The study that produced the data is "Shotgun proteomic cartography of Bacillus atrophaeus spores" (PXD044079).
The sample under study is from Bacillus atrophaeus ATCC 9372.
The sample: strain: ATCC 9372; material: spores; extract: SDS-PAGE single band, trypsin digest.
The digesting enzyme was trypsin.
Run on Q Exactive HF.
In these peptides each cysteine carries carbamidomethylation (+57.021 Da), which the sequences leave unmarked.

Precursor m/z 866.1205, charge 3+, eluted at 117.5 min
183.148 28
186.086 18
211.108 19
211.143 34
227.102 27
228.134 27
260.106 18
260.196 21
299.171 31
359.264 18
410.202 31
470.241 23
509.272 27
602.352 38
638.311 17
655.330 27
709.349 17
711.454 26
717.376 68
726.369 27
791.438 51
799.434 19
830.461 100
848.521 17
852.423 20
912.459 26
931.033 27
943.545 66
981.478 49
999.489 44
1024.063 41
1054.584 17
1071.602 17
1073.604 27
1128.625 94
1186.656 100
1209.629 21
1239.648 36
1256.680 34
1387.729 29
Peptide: QGIQVEAWSPLMQGQLLDNEVLK [99%]
Modifications: none | Molecular formula: C115H186N30O36S | Calculated monoisotopic mass: 2595.3367 Da | Share of listed intensity explained: 72% | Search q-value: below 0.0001 | Protein: Glyoxal/methylglyoxal reductase (BATR1942_14645, A0ABM5M157) | Position in protein: 182-204 | Organism: Bacillus atrophaeus | Observed mass: 2595.340 Da | Order not shown by the fragments: Q1-G2, Q4-A7, P10-L11, N19-E20, L22-K23
Matched peaks:
- 260.196: y2
- 359.264: y3
- 602.352: y5
- 717.376: y6
- 830.461: y7
- 943.545: y8
- 1071.602: y9
- 1128.625: y10
- 1256.680: y11
- 1387.729: y12
- 799.434: y14²⁺
- 186.086: b2
- 299.171: b3
- 726.369: b7
- 912.459: b8
- 999.489: b9
- 1209.629: b11
- 1054.584: y9-NH3
- 1239.648: y11-NH3
- 410.202: b4-NH3
- 509.272: b5-NH3
- 638.311: b6-NH3
- 709.349: b7-NH3
- 981.478: b9-H2O
- 183.148: PL-CO internal
- 211.143: PL internal
- 228.134: QV internal
- 260.106: MQ internal
- 470.241: PLMQ internal